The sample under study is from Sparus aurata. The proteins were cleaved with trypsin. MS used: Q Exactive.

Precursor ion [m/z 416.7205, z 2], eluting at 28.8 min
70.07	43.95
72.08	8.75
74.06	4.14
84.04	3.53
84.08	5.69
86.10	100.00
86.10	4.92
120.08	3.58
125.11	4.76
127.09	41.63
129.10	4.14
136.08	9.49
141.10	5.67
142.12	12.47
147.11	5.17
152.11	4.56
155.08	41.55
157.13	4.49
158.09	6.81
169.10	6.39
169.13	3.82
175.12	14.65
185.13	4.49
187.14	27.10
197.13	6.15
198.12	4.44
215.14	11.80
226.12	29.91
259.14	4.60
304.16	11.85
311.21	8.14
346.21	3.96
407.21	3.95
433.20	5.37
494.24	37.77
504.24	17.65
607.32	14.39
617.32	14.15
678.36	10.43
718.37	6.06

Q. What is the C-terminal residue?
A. R (arginine).

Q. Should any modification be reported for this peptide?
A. Negative.

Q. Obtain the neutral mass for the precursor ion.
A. 831.426 Da [(m/z − 1.00728) × 2].

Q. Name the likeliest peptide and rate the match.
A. GPAISMTR
Estimated confidence: very strong, 99%

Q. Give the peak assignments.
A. y1 = 175.12; y3 = 407.21; y4 = 494.24; y5 = 607.32; y6 = 678.36; b2 = 155.08; b3 = 226.12; y1-NH3 = 158.09; y2-NH3 = 259.14; a2 = 127.09; a3 = 198.12; internal-PA-CO = 141.10; internal-AI-CO = 157.13; internal-PA = 169.10; internal-AI = 185.13; imm P = 70.07; imm T = 74.06; imm L/I = 86.10

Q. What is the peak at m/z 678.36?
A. The annotation at m/z 678.36 is y6, which stands for the last 6 residues (AISMTR), charge 1+.

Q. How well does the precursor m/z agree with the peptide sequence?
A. The computed m/z is 416.7209; the error is therefore -1.0 ppm.

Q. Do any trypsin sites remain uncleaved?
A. Missed cleavages: none.